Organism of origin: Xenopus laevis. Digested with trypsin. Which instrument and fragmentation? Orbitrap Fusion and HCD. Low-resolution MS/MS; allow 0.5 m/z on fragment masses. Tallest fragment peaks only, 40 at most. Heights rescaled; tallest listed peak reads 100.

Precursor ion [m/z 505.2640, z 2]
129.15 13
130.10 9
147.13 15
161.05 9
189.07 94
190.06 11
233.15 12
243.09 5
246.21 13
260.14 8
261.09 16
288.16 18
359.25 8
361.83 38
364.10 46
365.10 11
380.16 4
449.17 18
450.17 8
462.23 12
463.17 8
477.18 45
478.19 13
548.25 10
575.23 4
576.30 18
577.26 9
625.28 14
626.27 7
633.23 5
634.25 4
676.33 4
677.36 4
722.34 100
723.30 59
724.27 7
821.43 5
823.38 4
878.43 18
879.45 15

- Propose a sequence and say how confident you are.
  MGVPYCIVK 0.99

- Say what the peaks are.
  y1 at 147.13; y2 at 246.21; y3 at 359.25; y4 at 462.23; y5 at 625.28; y6 at 722.34; y6++ at 361.83; y7 at 821.43; y8 at 878.43; b2 at 189.07; b3 at 288.16; b5 at 548.25; y1-H2O at 129.15; b6-H2O at 633.23; a2 at 161.05; a3 at 260.14; y5 isotope at 626.27; y6 isotope at 723.30

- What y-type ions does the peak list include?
  y1, y2, y3, y4, y5, y6, y7 and y8.

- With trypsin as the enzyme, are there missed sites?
  None were missed.

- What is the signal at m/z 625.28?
  The peak at m/z 625.28 is the ion y5, which here means the last 5 residues (YCIVK), charge 1+.

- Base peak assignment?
  For m/z 722.34, the assignment is y6: the last 6 residues (PYCIVK), charge 1+.